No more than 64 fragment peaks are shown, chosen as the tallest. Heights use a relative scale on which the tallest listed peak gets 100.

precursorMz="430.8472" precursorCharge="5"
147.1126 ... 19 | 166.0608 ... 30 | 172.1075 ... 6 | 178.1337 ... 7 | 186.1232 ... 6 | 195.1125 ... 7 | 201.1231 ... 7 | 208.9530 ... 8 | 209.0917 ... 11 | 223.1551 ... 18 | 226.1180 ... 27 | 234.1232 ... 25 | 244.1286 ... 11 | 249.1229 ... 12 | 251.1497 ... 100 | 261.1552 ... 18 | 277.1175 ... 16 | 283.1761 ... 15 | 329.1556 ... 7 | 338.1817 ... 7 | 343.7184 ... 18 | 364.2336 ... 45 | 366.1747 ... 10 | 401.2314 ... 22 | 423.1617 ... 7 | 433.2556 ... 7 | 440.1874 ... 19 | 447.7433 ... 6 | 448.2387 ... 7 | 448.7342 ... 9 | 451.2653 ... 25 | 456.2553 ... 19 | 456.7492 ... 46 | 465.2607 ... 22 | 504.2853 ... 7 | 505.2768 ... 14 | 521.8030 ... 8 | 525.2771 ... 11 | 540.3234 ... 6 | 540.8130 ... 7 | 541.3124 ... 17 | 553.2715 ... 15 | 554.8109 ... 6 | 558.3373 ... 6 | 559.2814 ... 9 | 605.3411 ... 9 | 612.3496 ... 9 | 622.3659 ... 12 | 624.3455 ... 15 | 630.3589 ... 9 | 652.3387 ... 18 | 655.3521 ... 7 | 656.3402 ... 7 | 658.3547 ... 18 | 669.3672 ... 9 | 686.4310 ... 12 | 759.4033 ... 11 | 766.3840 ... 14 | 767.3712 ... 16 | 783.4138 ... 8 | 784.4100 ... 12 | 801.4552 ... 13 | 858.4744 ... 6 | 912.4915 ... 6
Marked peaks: {"147.11": "y1", "186.12": "internal GK", "201.12": "internal LS", "223.16": "a2", "244.13": "y2-17", "249.12": "internal FE-28", "251.15": "b2", "261.16": "y2", "277.12": "internal FE", "283.18": "internal PGK", "329.16": "internal DGR", "338.18": "internal HLS", "343.72": "y6^2+", "364.23": "b3", "401.23": "y7^2+", "433.26": "b4-18", "451.27": "b4", "456.26": "y8-18^2+", "456.75": "y8-17^2+", "465.26": "y8^2+", "505.28": "b9^2+", "521.80": "y9^2+", "554.81": "b10^2+", "605.34": "b6", "658.35": "internal PGKFEV", "686.43": "y6", "801.46": "y7", "912.49": "y8-17"}
Putative IDs:
- IHLSPGKFEVLQDGRLVNK (0.99)
Modified residues: none | Theoretical neutral mass: 2149.2008 Da | Error: -0.5 ppm | Matched intensity: 56% | Cleavages seen: 11 of 18 | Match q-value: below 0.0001 | Organism: Equus caballus | Observed mass: 2149.200 Da | Residues whose order the peaks leave open: I1-H2, P5-G6, K7-E9, G14-V17

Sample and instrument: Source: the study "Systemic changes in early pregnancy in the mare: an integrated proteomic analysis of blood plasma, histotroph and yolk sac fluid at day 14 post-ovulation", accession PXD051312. This sample is of Equus caballus origin. The study examines systemic proteome changes in early equine pregnancy by comparing blood plasma from pregnant and non-pregnant Thoroughbred mares at day 14 after ovulation. Plasma results were aligned with proteomes of uterine fluid (histotroph) and conceptus yolk sac fluid from 14-day pregnant mares. Cleaved with trypsin. Fragmented by HCD.